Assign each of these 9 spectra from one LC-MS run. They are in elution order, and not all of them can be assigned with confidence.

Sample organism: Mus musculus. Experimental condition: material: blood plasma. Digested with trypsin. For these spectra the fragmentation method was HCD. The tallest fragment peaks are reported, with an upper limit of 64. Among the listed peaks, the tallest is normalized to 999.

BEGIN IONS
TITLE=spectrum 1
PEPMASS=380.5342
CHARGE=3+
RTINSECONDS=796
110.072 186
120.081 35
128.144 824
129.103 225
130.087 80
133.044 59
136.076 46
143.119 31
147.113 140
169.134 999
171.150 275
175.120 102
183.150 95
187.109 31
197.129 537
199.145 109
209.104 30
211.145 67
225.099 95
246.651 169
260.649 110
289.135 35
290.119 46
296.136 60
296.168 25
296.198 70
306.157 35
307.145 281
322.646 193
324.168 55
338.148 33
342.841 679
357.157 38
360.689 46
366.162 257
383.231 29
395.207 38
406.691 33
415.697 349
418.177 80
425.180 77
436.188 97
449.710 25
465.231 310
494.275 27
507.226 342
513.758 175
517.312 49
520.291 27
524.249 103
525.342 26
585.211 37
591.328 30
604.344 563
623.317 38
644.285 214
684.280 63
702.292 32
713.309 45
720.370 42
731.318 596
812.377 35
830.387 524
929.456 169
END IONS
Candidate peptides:
* LPVVSHAEC[Carbamidomethyl]K (99%)
Monoisotopic mass: 1138.5805 Da | Measured neutral mass: 1138.581 Da
What each peak is:
110.072 → Imm-H
129.103 → y1-H2O+
130.087 → y1-NH3+
133.044 → Imm-C(cam)
147.113 → y1+
169.134 → int PV-CO
171.150 → int VV-CO
183.150 → a2+
187.109 → int VS
197.129 → int PV
199.145 → int VV
209.104 → int HA
211.145 → b2+
225.099 → int SH
289.135 → y2-H2O+
290.119 → y2-NH3+
296.136 → int SHA
296.198 → int PVV
306.157 → int VSH-H2O
307.145 → y2+
322.646 → y5++
324.168 → int VSH
338.148 → int HAE
342.841 → y9+++
357.157 → y6-H2O++
366.162 → y6++
383.231 → int PVVS
395.207 → int VSHA
406.691 → y7-H2O++
415.697 → y7++
418.177 → y3-H2O+
425.180 → int SHAE
436.188 → y3+
465.231 → y8++
507.226 → y4+
513.758 → y9++
520.291 → int PVVSH
591.328 → int PVVSHA
644.285 → y5+
713.309 → y6-H2O+
731.318 → y6+
812.377 → y7-H2O+
830.387 → y7+
929.456 → y8+

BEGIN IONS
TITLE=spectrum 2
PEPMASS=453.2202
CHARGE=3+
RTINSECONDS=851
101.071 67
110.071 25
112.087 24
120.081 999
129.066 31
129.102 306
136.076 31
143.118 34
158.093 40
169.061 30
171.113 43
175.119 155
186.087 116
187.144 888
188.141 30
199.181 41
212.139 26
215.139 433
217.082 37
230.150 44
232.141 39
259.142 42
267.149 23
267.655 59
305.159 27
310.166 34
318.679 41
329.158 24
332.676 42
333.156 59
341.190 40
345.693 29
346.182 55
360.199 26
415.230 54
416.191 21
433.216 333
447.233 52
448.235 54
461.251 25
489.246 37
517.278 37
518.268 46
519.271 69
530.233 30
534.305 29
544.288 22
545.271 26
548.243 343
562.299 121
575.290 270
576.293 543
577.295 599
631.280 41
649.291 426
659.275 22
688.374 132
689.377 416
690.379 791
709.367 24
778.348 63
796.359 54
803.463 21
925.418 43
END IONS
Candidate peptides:
* TKGQFFTDSNGR (99%)
Monoisotopic mass: 1356.6422 Da | Protein match: Lysosomal alpha-mannosidase (Man2b1, O09159) | Measured neutral mass: 1356.639 Da
What each peak is:
101.071 → Imm-Q
112.087 → Imm-R-NH3
120.081 → Imm-F
158.093 → y1-NH3+
175.119 → y1+
212.139 → b2-H2O+
230.150 → b2+
232.141 → y2+
329.158 → y3-NH3+
333.156 → int GQF
346.182 → y3+
415.230 → b4+
416.191 → y4-NH3+
433.216 → y4+
461.251 → int KGQF
530.233 → y5-H2O+
534.305 → a5+
544.288 → b5-H2O+
545.271 → b5-NH3+
548.243 → y5+
562.299 → b5+
631.280 → y6-H2O+
649.291 → y6+
709.367 → b6+
778.348 → y7-H2O+
796.359 → y7+
925.418 → y8-H2O+

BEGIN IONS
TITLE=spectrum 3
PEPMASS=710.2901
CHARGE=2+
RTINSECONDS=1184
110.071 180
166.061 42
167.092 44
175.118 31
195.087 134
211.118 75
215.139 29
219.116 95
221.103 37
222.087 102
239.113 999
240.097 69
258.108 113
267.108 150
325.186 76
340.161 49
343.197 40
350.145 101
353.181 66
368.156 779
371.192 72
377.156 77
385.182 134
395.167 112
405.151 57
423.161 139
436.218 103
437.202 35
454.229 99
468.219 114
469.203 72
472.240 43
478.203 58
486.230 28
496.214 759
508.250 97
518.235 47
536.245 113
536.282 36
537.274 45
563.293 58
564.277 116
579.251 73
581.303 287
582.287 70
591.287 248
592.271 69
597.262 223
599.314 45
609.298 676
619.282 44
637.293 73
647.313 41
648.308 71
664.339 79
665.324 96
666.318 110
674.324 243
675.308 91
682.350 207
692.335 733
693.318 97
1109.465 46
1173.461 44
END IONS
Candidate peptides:
* M[Oxidation]VDEM[Oxidation]NMSFQR (50%)
* M[Oxidation]VDEMNM[Oxidation]SFQR (25%)
* MVDEM[Oxidation]NM[Oxidation]SFQR (15%)
Protein match: Apolipoprotein B-100 (Apob, E9Q414) | Measured neutral mass: 1418.566 Da
What each peak is (first sequence):
175.118 → y1+
219.116 → a2+
537.274 → y4+
1109.465 → y9-CH4SO+
1173.461 → y9+

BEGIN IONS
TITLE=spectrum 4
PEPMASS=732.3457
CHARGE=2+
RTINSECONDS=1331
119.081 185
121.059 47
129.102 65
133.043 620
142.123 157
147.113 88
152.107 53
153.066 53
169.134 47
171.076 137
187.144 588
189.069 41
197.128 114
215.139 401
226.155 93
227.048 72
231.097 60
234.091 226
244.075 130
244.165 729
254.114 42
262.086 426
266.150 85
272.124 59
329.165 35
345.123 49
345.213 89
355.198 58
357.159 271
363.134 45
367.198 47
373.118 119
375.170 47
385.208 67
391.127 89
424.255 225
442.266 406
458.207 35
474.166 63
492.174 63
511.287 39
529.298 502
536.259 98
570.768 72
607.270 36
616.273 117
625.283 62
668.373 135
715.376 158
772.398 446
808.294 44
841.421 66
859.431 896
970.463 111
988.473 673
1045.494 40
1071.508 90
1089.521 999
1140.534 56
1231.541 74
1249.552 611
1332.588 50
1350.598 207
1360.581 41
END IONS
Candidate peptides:
* ITC[Carbamidomethyl]TESGWSPTPK (99%)
Monoisotopic mass: 1462.6762 Da | Protein match: Complement factor H-related 1 (Cfhr1, Q61406) | Measured neutral mass: 1462.677 Da
What each peak is:
129.102 → y1-H2O+
133.043 → Imm-C(cam)
147.113 → y1+
187.144 → a2+
197.128 → b2-H2O+
215.139 → b2+
226.155 → y2-H2O+
231.097 → int TE
234.091 → int TC[Carbamidomethyl]-CO
244.075 → int TC[Carbamidomethyl]-H2O
244.165 → y2+
262.086 → int TC[Carbamidomethyl]
345.123 → int TC[Carbamidomethyl]T-H2O
345.213 → y3+
357.159 → b3-H2O+
363.134 → int TC[Carbamidomethyl]T
373.118 → int C[Carbamidomethyl]TE-H2O
375.170 → b3+
391.127 → int C[Carbamidomethyl]TE
424.255 → y4-H2O+
442.266 → y4+
458.207 → b4-H2O+
492.174 → int TC[Carbamidomethyl]TE
511.287 → y5-H2O+
529.298 → y5+
536.259 → y10-H2O++
616.273 → y11-H2O++
625.283 → y11++
715.376 → y6+
772.398 → y7+
841.421 → y8-H2O+
859.431 → y8+
970.463 → y9-H2O+
988.473 → y9+
1071.508 → y10-H2O+
1089.521 → y10+
1231.541 → y11-H2O+
1249.552 → y11+
1332.588 → y12-H2O+
1350.598 → y12+

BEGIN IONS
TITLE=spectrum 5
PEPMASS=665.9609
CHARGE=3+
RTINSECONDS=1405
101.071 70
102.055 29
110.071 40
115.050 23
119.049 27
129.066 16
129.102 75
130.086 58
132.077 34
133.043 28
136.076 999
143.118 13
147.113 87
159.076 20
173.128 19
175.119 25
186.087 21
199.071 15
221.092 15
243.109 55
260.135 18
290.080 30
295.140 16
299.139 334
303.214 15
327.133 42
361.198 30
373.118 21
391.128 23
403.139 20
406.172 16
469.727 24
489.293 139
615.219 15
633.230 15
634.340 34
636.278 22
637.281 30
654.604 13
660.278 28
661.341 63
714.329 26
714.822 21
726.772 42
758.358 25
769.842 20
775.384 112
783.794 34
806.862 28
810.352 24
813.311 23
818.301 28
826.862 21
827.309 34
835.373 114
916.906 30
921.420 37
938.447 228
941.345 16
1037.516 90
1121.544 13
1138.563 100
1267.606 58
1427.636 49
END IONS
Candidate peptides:
* YYGGQC[Carbamidomethyl]ETVYNGDWRK (99%)
Monoisotopic mass: 1994.8581 Da | Protein match: Complement component C8 alpha chain (C8a, Q8K182) | Measured neutral mass: 1994.861 Da
What each peak is:
101.071 → Imm-Q
102.055 → Imm-E
115.050 → int GG
129.102 → y1-H2O+
130.086 → y1-NH3+
133.043 → Imm-C(cam)
136.076 → Imm-Y
147.113 → y1+
186.087 → int GQ
221.092 → int YG
243.109 → int GGQ
290.080 → int C[Carbamidomethyl]E
299.139 → a2+
303.214 → y2+
327.133 → b2+
373.118 → int C[Carbamidomethyl]ET-H2O
391.128 → int C[Carbamidomethyl]ET
403.139 → int GGQC[Carbamidomethyl]
406.172 → int YGGQ
469.727 → y7++
489.293 → y3+
660.278 → precursor-NH3+++
661.341 → y5+
758.358 → y6-NH3+
769.842 → y12-NH3++
775.384 → y6+
806.862 → y13++
826.862 → y14-NH3++
835.373 → y14++
916.906 → y15++
921.420 → y7-NH3+
938.447 → y7+
941.345 → b8-H2O+
1037.516 → y8+
1121.544 → y9-NH3+
1138.563 → y9+
1267.606 → y10+
1427.636 → y11+

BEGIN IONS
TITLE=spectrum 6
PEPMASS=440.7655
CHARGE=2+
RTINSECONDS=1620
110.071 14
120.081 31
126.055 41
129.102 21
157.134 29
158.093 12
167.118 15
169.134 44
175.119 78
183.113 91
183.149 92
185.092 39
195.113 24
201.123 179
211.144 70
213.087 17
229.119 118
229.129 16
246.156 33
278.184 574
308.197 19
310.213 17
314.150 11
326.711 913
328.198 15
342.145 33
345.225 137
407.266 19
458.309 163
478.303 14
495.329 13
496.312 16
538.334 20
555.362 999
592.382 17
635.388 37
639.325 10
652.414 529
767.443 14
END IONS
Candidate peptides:
* LDPPIVAR (99%)
Monoisotopic mass: 879.5178 Da | Protein match: Coagulation factor V (F5, O88783) | Measured neutral mass: 879.516 Da
What each peak is:
158.093 → y1-NH3+
167.118 → int PP-CO
175.119 → y1+
183.149 → int PI-CO
185.092 → int DP-CO
195.113 → int PP
201.123 → a2+
211.144 → int PI
213.087 → int DP
229.119 → b2+
229.129 → y2-NH3+
246.156 → y2+
278.184 → y5++
308.197 → int PPI
310.213 → int PIV
326.711 → y6++
328.198 → y3-NH3+
345.225 → y3+
407.266 → int PPIV
458.309 → y4+
478.303 → int PPIVA
538.334 → y5-NH3+
555.362 → y5+
652.414 → y6+
767.443 → y7+

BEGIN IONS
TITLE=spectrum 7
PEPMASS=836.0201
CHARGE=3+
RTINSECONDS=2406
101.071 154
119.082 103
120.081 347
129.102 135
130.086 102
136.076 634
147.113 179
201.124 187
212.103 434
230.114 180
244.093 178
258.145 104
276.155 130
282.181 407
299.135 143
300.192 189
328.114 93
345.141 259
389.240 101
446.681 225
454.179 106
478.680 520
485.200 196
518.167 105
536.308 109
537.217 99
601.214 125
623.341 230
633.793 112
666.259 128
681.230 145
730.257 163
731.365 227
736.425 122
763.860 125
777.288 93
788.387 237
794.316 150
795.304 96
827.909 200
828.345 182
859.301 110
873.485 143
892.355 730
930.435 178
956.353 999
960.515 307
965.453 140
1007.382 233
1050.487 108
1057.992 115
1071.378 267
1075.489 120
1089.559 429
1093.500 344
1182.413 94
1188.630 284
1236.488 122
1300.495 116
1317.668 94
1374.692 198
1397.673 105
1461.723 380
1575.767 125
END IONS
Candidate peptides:
* LSVLC[Carbamidomethyl]QDNYLTQDPEEM[Oxidation]M[Oxidation]C[Carbamidomethyl]K (90%)
Monoisotopic mass: 2505.0532 Da | Protein match: Complement factor H-related protein C (Cfhr4, Q0KHD3) | Measured neutral mass: 2505.038 Da
What each peak is:
101.071 → Imm-Q
129.102 → y1-H2O+
130.086 → y1-NH3+
136.076 → Imm-Y
147.113 → y1+
201.124 → b2+
282.181 → b3-H2O+
300.192 → b3+
345.141 → int TQD
446.681 → y7-CH4SO++
454.179 → y3+
478.680 → y7++
518.167 → int C[Carbamidomethyl]QDN
537.217 → y4-CH4SO+
601.214 → y4+
666.259 → y5-CH4SO+
730.257 → y5+
795.304 → y6-CH4SO+
859.301 → y6+
892.355 → y7-CH4SO+
930.435 → b8+
956.353 → y7+
1007.382 → y8-CH4SO+
1071.378 → y8+
1075.489 → b9-H2O+
1093.500 → b9+
1182.413 → y9-NH3+
1236.488 → y10-CH4SO+
1300.495 → y10+

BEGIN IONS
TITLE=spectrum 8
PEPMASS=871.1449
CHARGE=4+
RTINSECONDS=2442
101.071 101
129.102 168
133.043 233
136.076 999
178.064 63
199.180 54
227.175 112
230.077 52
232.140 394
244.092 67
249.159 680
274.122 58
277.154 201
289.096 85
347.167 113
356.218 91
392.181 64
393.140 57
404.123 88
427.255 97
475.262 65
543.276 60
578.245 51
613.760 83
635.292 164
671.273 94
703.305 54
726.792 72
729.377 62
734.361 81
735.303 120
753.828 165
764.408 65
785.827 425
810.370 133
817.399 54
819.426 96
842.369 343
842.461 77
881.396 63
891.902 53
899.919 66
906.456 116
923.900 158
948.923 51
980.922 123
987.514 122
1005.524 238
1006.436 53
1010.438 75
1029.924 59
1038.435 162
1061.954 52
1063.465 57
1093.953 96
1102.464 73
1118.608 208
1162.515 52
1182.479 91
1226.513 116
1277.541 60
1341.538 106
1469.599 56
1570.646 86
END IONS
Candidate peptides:
* YLDGEKLSVLC[Carbamidomethyl]QDNYLTQDSEEM[Oxidation]VC[Carbamidomethyl]KDGR (99%)
Monoisotopic mass: 3480.5483 Da | Protein match: Complement factor H (Cfh, P06909) | Measured neutral mass: 3480.550 Da
What each peak is:
101.071 → Imm-Q
133.043 → Imm-C(cam)
136.076 → Imm-Y
230.077 → int DN
232.140 → y2+
244.092 → int QD
249.159 → a2+
274.122 → int LC[Carbamidomethyl]
277.154 → b2+
289.096 → int C[Carbamidomethyl]Q
347.167 → y3+
392.181 → b3+
393.140 → int DNY
404.123 → int C[Carbamidomethyl]QD
475.262 → y4+
578.245 → b5+
613.760 → y10++
635.292 → y5+
671.273 → y11++
703.305 → y12-CH4SO++
726.792 → y12-NH3++
734.361 → y6+
735.303 → y12++
753.828 → y13-CH4SO++
785.827 → y13++
810.370 → y14-CH4SO++
817.399 → y7-CH4SO+
819.426 → b7+
842.369 → y14++
881.396 → y7+
891.902 → y15-CH4SO++
899.919 → b15++
906.456 → b8+
923.900 → y15++
948.923 → y16-CH4SO++
980.922 → y16++
987.514 → b9-H2O+
1005.524 → b9+
1006.436 → y17-CH4SO++
1010.438 → y8+
1029.924 → y17-NH3++
1038.435 → y17++
1093.953 → y18-NH3++
1102.464 → y18++
1118.608 → b10+
1162.515 → y10-CH4SO+
1182.479 → y19++
1226.513 → y10+
1277.541 → y11-CH4SO+
1341.538 → y11+
1469.599 → y12+
1570.646 → y13+

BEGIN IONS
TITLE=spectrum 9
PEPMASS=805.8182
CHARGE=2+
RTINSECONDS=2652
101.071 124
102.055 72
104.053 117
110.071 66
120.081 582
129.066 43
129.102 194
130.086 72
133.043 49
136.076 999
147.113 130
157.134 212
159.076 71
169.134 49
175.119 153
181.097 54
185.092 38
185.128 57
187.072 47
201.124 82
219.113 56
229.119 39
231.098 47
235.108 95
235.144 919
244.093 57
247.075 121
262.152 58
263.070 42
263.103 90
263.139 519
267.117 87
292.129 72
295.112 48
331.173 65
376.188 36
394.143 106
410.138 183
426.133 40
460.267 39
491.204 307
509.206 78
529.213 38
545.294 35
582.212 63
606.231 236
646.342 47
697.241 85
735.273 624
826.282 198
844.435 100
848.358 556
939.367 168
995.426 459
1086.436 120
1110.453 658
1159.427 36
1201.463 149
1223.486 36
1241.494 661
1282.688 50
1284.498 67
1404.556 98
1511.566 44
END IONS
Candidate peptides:
* VYM[Oxidation]DFLEDC[Carbamidomethyl]C[Carbamidomethyl]SR (99%)
Monoisotopic mass: 1609.6211 Da | Protein match: Afamin (Afm, O89020) | Measured neutral mass: 1609.622 Da
What each peak is:
102.055 → Imm-E
104.053 → Imm-M
120.081 → Imm-F
133.043 → Imm-C(cam)
136.076 → Imm-Y
175.119 → y1+
235.144 → a2+
262.152 → y2+
263.139 → b2+
376.188 → int DFL
410.138 → int M[Oxidation]DF
426.133 → int YM[Oxidation]D
582.212 → y4+
697.241 → y5+
826.282 → y6+
939.367 → y7+
1086.436 → y8+
1201.463 → y9+
1284.498 → y10-CH4SO+
1511.566 → y11+